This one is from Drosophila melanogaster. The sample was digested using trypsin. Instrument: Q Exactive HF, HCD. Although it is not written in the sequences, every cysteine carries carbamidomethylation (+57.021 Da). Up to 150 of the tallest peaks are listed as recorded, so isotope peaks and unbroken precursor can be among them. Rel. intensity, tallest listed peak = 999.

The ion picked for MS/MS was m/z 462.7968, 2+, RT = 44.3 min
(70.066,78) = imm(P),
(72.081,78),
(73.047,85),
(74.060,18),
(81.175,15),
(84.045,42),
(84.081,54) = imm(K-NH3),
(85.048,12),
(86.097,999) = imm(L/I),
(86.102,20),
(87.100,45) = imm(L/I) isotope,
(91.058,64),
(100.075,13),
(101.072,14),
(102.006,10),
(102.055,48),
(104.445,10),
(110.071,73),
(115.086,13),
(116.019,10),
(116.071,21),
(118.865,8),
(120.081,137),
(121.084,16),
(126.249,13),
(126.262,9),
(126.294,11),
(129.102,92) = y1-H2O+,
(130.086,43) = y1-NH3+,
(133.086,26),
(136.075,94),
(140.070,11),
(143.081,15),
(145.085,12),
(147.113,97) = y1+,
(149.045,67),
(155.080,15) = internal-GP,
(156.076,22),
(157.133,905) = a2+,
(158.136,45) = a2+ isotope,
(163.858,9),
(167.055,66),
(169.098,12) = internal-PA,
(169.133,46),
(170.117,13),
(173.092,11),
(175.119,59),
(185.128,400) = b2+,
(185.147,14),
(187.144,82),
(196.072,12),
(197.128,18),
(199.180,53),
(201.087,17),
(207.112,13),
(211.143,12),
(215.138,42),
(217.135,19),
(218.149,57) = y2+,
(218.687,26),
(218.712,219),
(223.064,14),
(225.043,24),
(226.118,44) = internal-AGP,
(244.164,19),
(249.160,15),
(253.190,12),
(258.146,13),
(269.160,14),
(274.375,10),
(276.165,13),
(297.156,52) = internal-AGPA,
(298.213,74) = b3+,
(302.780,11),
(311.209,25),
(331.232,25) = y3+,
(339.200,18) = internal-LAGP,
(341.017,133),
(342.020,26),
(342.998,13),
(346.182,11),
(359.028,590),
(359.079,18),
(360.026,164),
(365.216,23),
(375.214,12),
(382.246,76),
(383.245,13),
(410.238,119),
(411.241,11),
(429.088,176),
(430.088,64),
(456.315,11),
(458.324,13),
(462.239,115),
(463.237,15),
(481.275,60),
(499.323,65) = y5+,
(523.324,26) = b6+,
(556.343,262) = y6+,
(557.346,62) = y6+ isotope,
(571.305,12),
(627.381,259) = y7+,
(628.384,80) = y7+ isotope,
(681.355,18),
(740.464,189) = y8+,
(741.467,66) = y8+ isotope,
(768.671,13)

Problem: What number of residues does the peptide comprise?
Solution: 10 amino acid residues.

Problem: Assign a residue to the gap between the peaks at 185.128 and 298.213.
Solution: The residue matching the gap of 113.085 is leucine or isoleucine (L/I), residue mass 113.084.

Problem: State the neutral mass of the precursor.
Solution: Neutral mass = 2 × (m/z − 1.00728) = 923.579 Da.

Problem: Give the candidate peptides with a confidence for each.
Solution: AILAGPALAK
P(correct): 99%